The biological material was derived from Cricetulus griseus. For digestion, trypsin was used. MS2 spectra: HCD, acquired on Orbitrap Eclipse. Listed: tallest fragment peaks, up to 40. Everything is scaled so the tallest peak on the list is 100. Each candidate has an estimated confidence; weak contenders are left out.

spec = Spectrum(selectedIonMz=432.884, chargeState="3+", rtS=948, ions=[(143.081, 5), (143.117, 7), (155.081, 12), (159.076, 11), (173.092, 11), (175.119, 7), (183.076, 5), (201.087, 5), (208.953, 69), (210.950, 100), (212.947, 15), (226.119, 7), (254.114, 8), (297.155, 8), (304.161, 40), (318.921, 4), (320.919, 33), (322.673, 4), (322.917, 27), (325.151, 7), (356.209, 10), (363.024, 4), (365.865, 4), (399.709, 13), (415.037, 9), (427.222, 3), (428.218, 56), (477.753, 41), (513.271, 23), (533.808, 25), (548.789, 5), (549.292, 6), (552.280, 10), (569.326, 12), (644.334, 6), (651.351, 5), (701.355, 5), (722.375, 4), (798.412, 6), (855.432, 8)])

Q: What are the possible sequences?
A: EAAAVGPGPKDER
Reliability: 90%

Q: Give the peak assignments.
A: y1 at 175.119, y2 at 304.161, y5 at 644.334, y5²⁺ at 322.673, y6 at 701.355, y7 at 798.412, y7²⁺ at 399.709, y8 at 855.432, y8²⁺ at 428.218, y9²⁺ at 477.753, y10²⁺ at 513.271, y11²⁺ at 548.789, b2 at 201.087, b2-H2O at 183.076, b3-H2O at 254.114, b4-H2O at 325.151, a2 at 173.092, y11²⁺ iso1 at 549.292

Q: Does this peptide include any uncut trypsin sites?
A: After K10; 1 in total.

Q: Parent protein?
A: Symplekin (Sympk, A0A9J7JRV5), residues 1250 to 1262 (shared; other genes: 2).

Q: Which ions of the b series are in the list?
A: b2.